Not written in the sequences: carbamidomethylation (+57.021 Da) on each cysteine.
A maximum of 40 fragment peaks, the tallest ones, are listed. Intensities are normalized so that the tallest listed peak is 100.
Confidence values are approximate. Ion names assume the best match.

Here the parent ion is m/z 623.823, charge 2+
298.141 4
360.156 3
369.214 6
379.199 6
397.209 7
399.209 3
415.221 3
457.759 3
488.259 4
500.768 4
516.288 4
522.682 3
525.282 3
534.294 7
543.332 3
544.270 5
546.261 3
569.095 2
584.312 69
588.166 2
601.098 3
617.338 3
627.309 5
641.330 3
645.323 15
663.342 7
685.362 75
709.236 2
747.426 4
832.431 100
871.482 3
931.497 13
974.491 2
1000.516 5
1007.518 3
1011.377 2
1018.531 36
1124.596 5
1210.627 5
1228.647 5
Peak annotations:
298.141 b3-H2O
397.209 b4-H2O
415.221 b4
500.768 y9-H2O^2
544.270 b5-H2O
584.312 y5
645.323 b6-H2O
663.342 b6
685.362 y6
832.431 y7
931.497 y8
1000.516 y9-H2O
1018.531 y9
Proposed sequence: EVSVFTPSQPR
Confidence in the match: confident
Explained intensity: 78% | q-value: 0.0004 | Protein match: Membrane-associated phosphatidylinositol transfer protein 2 (Pitpnm2, Q6ZPQ6) | Precursor neutral mass: 1245.631 Da | Stretches of unproven order: E1-V2, P7-R11

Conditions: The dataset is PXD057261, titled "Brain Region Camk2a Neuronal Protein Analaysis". Origin (species): Mus musculus. The sample: extract: BONCAT-labelled protein enrichment (DBCO beads). The sample was digested using trypsin. Source instrument: timsTOF Pro.